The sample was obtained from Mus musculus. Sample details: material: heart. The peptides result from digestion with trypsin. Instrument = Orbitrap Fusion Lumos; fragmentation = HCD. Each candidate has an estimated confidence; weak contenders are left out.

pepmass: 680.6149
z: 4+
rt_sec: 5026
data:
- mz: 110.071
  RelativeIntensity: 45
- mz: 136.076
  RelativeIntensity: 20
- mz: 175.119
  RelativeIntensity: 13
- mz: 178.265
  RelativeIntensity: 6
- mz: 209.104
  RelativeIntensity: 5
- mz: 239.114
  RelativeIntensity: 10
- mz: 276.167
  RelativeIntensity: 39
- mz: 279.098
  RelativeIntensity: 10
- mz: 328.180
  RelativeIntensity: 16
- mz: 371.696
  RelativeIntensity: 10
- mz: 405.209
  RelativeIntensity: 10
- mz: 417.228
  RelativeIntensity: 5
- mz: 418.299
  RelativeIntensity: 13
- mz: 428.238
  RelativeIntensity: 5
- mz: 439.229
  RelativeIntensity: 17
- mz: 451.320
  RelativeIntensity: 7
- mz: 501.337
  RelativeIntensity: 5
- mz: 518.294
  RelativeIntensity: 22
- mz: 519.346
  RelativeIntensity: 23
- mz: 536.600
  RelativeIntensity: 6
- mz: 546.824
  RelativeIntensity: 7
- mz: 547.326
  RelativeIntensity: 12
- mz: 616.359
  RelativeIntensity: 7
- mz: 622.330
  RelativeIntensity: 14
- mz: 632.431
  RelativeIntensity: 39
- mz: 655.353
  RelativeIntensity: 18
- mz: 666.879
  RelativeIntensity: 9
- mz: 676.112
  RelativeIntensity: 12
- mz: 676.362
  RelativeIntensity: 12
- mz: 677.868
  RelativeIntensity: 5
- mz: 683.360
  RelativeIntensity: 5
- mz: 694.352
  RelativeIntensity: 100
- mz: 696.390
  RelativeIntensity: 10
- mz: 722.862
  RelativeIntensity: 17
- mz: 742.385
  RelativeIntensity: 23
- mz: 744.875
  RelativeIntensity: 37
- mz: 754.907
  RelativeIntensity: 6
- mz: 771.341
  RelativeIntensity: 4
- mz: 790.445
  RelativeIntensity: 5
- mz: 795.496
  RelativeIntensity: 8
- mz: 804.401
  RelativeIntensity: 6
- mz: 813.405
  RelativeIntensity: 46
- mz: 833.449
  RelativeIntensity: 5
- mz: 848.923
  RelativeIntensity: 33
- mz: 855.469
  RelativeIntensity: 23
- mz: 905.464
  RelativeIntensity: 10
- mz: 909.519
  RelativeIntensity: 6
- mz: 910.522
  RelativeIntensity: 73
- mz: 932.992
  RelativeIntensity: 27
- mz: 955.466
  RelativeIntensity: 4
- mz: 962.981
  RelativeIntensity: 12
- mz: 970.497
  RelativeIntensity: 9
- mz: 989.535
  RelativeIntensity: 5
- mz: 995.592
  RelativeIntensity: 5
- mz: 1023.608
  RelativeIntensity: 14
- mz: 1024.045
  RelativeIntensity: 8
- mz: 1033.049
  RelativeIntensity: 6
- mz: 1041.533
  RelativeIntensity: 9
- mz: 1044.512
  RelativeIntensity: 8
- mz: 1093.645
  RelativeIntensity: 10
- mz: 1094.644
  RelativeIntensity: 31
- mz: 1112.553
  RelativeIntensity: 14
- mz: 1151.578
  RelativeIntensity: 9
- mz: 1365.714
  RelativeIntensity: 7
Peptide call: not identified